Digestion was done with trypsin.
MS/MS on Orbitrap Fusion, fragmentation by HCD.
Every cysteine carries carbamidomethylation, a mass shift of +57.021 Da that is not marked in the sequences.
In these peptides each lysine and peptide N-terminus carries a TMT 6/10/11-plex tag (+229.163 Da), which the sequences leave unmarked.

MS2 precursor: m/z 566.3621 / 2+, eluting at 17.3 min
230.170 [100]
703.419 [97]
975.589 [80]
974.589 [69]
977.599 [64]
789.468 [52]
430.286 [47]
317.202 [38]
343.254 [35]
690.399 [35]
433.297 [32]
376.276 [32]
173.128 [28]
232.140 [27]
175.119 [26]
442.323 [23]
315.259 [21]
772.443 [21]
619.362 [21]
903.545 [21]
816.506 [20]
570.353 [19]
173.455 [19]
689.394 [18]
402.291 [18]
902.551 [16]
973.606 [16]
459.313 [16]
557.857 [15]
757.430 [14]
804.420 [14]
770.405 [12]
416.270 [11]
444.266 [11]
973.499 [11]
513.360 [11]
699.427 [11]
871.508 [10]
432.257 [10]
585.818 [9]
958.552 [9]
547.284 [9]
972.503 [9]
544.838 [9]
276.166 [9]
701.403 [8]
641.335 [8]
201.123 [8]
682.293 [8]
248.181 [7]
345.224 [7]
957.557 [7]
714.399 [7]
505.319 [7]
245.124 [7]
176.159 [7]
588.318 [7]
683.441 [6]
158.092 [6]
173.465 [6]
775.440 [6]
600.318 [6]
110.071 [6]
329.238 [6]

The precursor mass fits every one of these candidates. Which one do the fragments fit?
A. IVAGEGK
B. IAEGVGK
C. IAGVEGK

Choice A (IVAGEGK).

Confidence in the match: good, 95%
Matched peaks:
376.276 → y1
433.297 → y2
619.362 → y4
690.399 → y5
789.468 → y6
343.254 → b1
442.323 → b2
513.360 → b3
699.427 → b5
416.270 → y2-NH3
772.443 → y6-NH3
315.259 → a1
230.170 → cleaved tag